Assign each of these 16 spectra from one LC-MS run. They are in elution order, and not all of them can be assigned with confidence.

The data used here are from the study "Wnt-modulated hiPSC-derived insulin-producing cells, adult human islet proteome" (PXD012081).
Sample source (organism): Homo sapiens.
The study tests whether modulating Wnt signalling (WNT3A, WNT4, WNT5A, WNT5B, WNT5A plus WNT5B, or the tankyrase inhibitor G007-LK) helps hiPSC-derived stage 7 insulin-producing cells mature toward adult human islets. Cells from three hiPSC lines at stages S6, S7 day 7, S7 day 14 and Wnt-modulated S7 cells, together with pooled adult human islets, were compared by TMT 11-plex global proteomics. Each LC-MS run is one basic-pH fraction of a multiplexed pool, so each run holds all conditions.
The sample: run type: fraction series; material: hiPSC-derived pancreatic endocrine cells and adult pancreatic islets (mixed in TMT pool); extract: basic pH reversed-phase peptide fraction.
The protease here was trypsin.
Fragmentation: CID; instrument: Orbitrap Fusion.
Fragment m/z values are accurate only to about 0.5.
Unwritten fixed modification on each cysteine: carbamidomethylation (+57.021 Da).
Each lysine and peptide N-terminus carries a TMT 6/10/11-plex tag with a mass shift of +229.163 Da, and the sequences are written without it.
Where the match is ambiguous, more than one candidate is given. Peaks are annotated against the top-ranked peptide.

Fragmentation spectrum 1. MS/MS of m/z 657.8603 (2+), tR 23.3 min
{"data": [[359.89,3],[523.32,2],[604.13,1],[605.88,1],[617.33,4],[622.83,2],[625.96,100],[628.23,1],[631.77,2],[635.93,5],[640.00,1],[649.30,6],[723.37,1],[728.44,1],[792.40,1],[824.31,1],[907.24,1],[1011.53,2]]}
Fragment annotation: y2 523.32, b5 792.40
Proposed peptide: M[+15.9949]NTAEFK [45%] / NM[+15.9949]TAEFK [30%]

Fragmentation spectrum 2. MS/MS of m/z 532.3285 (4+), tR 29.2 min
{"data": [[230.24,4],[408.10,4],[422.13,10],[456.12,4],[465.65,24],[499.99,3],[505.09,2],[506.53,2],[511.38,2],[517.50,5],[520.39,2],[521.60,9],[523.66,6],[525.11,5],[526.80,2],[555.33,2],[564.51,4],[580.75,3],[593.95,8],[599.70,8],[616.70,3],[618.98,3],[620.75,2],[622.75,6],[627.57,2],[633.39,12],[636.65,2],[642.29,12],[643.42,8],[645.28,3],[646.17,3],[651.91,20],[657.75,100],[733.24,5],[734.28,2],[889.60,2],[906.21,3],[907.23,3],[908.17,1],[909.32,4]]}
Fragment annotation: b4++ 422.13, b7+++ 465.65, y13+++ 599.70, y7 733.24, y7 iso1 734.28
Proposed peptide: TGPKPPKPSLSSSR [99%]

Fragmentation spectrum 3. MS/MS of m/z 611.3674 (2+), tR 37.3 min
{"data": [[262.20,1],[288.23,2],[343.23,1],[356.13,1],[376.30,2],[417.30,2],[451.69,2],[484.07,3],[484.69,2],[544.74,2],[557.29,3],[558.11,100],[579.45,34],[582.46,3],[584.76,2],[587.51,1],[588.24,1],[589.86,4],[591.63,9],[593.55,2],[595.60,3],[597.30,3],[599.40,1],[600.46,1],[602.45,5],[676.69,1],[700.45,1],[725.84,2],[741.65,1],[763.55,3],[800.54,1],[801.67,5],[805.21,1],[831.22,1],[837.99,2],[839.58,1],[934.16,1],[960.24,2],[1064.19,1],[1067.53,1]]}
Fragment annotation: y5 579.45, precursor-H2O++ 602.45
Proposed peptide: VGVASGHLPR [55%]

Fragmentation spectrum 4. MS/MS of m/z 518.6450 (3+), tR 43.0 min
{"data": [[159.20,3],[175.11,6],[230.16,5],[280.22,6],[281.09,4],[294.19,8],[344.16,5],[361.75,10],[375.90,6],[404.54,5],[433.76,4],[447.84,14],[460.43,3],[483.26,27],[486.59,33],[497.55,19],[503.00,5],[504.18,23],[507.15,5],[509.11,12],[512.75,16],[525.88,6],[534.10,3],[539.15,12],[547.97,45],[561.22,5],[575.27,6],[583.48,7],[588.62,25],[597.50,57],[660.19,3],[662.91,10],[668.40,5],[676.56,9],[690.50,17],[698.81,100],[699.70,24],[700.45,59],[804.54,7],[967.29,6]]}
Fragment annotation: imm(W) 159.20, y1 175.11, b1++ 294.19, y2-NH3 344.16, b2++ 375.90, b3++ 404.54, b4++ 447.84, y3 460.43, b5++ 497.55, precursor-H2O+++ 512.75, b6++ 547.97, y4 561.22, b7-H2O++ 588.62, b7++ 597.50, y5 660.19, b8++ 690.50, y7 804.54
Proposed peptide: KYGSVTVWR [99%]

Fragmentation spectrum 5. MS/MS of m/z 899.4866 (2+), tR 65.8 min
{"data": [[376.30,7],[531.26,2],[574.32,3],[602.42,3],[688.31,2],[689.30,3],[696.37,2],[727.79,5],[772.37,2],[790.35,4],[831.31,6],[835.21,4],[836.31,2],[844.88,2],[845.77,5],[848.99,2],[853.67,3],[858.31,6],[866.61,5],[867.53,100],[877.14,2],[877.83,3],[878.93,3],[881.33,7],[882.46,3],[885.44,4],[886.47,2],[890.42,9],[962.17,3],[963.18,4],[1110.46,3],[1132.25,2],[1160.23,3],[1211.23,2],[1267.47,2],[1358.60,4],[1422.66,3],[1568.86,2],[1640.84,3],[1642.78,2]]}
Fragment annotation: y1 376.30, b3 531.26, a4 574.32, b4 602.42, b5 689.30, b6-H2O 772.37, b6 790.35, b7-H2O 885.44, b7-H2O iso1 886.47, precursor-H2O++ 890.42, y10 1267.47, b12 1422.66
Proposed peptide: DSVASTITGVM[+15.9949]DK [99%]

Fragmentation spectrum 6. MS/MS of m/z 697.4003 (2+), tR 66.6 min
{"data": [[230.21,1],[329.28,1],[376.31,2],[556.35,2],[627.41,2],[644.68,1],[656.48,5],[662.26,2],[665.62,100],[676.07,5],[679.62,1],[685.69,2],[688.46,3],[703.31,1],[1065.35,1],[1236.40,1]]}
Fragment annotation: y1 376.31, b3 676.07, precursor-H2O++ 688.46
Proposed peptide: LWM[+15.9949]NVEK [65%] / VSGETDLSK [10%]

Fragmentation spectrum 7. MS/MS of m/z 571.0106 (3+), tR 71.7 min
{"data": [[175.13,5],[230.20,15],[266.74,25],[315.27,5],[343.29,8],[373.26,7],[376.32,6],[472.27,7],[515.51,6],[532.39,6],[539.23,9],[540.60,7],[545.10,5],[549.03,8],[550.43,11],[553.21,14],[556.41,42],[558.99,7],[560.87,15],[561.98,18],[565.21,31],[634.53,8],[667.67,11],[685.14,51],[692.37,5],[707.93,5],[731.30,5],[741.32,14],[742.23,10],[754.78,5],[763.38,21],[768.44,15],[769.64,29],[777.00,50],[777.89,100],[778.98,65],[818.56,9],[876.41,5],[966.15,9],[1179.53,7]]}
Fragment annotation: y1 175.13, y2++ 266.74, a1 315.27, b1 343.29, b5-H2O++ 373.26, y2 532.39, y8++ 560.87, precursor-H2O+++ 565.21, y9++ 634.53, y10++ 685.14, b4 692.37, y4-NH3 731.30, b5 763.38, y5-NH3 818.56, b6 876.41, b9 1179.53
Proposed peptide: ITFTALSSEKR [99%]

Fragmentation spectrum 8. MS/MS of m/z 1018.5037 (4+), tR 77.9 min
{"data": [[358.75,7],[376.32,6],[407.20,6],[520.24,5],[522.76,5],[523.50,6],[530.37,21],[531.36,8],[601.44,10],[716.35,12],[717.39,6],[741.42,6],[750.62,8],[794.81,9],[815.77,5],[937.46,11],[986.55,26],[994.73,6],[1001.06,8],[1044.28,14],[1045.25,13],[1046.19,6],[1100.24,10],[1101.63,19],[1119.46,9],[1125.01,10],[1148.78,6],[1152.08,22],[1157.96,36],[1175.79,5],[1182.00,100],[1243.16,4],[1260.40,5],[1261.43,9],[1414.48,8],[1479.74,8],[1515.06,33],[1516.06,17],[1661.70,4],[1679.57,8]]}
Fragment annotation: b4++ 358.75, y1 376.32, b5++ 407.20, y8++ 522.76, y3 530.37, y3 iso1 531.36, y4 or b3 601.44, b4 716.35, b4 iso1 717.39, b12++ 794.81, b26+++ 937.46, b27+++ 986.55, y32+++ or b20++ 1119.46, b31+++ 1125.01, y33+++ or b32+++ 1157.96
Proposed peptide: SRQDPGTDRTEDSGLAAGPPEAAGENFAPCSVAPGK [90%]

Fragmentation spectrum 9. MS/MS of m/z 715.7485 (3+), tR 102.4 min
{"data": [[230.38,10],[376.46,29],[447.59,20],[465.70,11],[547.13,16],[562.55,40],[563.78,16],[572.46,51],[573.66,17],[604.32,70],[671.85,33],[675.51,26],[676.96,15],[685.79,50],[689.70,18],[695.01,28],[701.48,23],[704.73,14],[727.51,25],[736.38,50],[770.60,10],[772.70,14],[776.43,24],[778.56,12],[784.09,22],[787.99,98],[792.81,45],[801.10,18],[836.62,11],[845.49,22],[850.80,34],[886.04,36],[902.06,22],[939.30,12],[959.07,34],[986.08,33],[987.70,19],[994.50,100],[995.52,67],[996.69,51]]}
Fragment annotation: y1 376.46, b4++ 465.70, b5++ 547.13, y2 562.55, b3 572.46, b3 iso1 573.66, b6++ 604.32, y3 675.51, b7++ 685.79, b8++ 736.38, y4 776.43, y8-H2O++ 778.56, b9++ 792.81
Proposed peptide: NIDKYNYTLWK [99%]

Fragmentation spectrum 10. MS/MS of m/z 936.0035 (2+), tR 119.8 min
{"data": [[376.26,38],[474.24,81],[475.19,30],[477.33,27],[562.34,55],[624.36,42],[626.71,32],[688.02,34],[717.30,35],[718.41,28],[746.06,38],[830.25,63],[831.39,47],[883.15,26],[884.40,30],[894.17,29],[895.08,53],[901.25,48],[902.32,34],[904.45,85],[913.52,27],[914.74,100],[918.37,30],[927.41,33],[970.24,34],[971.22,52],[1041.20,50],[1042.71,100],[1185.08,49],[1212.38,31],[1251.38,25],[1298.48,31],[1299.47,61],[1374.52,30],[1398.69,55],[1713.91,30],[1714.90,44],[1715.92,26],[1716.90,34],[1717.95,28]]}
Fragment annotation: y1 376.26, b2 474.24, b2 iso1 475.19, y2 477.33, y3 624.36, b5 717.30, b6 830.25, y5 883.15, b7 901.25, b7 iso1 902.32, y6 970.24, y7 1041.20, y10 1298.48
Proposed peptide: EDVSGIASCVFTK [99%]

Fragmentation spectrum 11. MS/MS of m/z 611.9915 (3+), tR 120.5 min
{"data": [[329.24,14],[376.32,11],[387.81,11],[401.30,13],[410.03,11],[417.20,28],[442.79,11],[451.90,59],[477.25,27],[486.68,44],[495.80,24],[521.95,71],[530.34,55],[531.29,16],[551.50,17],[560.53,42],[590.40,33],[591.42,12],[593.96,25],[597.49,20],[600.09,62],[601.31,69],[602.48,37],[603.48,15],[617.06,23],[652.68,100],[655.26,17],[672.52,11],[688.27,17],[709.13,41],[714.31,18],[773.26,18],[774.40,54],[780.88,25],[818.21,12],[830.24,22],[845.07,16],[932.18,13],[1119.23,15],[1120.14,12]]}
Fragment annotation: b1 329.24, y3 417.20, b7-H2O++ 486.68, b7++ 495.80, y4 530.34, y4 iso1 531.29, b8-H2O++ 551.50, b8++ 560.53, y5 601.31, b9++ 617.06, b10++ 652.68, b4 655.26, b11++ 709.13, y6 714.31, b12++ 773.26, b5 818.21, b13++ 830.24
Proposed peptide: VPDNYGDEIAIELR as its M+1 isotope [90%]

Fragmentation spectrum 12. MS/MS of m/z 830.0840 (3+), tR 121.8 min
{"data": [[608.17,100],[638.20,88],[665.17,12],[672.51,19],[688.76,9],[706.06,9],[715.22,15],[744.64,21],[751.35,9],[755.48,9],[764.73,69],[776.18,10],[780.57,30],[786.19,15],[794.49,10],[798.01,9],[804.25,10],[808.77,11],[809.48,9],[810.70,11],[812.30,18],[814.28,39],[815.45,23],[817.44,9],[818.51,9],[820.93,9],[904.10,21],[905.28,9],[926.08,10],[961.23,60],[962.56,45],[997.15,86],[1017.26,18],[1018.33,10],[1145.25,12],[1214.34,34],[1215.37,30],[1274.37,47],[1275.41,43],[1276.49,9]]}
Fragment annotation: y11++ 608.17, y12++ 672.51, b12++ 764.73, y7 814.28, y7 iso1 815.45, b6 904.10, b6 iso1 905.28, y8 961.23, b7 1017.26, b7 iso1 1018.33, b8 1145.25, y11 1214.34, y11 iso1 1215.37, b9 1274.37, b9 iso1 1275.41
Proposed peptide: QDGTLCLQEPGVFPQEVADR [90%]

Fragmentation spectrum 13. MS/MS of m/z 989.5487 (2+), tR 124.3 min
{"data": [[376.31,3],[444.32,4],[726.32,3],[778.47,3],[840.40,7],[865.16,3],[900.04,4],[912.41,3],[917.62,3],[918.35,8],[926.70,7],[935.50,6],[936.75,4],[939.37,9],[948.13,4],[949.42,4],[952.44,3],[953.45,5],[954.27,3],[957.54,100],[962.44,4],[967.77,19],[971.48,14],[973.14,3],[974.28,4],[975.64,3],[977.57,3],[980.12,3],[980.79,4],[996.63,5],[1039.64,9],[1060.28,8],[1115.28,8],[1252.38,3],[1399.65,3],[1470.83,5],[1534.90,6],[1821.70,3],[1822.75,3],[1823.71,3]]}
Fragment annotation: y1 376.31, b4 726.32, y5 778.47, b5 840.40, y7-NH3 935.50, b6 939.37, y7 952.44, y8 1039.64, y11 1399.65
Proposed peptide: TTFFNVSSSTLTSK [90%]

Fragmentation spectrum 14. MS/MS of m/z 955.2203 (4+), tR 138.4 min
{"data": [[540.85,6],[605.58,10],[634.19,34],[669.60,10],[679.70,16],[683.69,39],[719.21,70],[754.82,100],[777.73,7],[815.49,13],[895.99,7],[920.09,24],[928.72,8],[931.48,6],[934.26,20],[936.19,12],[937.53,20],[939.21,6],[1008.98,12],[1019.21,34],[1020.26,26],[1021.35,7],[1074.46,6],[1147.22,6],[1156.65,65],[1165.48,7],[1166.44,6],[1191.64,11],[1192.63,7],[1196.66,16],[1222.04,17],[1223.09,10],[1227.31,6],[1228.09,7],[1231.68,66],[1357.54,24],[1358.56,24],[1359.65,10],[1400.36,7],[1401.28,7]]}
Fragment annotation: b7++ 540.85, b8++ 605.58, b9++ 634.19, y13++ 679.70, b10++ 683.69, b11++ 719.21, b12++ 754.82, b15++ 895.99, b17++ 1008.98, y10 1019.21, y10 iso1 1020.26, b18++ 1074.46, y22-H2O++ 1147.22, b20-H2O++ 1165.48, y23++ or b8-H2O 1191.64, b21-H2O++ 1222.04, y24++ 1227.31, y13 1357.54, y13 iso1 1358.56, b24++ 1400.36
Proposed peptide: HQQEQEAEGVAAPADPEMVTLPLQPSSTMGQVGR [90%]

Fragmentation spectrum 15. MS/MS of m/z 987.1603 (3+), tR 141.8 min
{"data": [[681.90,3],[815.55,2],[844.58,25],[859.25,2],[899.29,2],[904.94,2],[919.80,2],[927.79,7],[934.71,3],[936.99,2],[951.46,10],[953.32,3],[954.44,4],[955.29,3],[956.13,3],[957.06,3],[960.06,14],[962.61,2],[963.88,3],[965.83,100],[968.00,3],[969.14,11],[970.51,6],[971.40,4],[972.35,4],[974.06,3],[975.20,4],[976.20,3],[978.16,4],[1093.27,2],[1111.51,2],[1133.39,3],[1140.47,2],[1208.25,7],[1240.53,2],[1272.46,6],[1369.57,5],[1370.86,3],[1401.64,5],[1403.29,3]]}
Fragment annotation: b12++ 844.58, y6 970.51, y6 iso1 971.40
Proposed peptide: WAENEFSLRPIDSNTFEM[+15.9949]NGK [90%]

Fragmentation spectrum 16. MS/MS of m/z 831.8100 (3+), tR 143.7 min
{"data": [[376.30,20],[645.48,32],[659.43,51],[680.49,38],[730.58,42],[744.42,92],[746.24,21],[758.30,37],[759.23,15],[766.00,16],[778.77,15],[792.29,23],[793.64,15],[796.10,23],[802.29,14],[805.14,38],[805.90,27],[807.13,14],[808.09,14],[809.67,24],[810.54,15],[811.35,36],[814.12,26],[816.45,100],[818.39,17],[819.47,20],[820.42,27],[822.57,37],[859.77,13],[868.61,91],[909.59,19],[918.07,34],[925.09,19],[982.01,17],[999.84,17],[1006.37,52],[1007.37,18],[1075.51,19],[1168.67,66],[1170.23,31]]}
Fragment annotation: y1 376.30, b3 645.48, y4 659.43, b7++ 680.49, b8++ 744.42, b4 758.30, b4 iso1 759.23, y10++ 820.42, y5 822.57, y11++ 868.61, y6 909.59, b11++ 918.07, y12++ 925.09, y13++ 982.01, y7 1006.37, y7 iso1 1007.37, y14++ 1075.51
Proposed peptide: DWNIPFKQPSYPSVK [99%]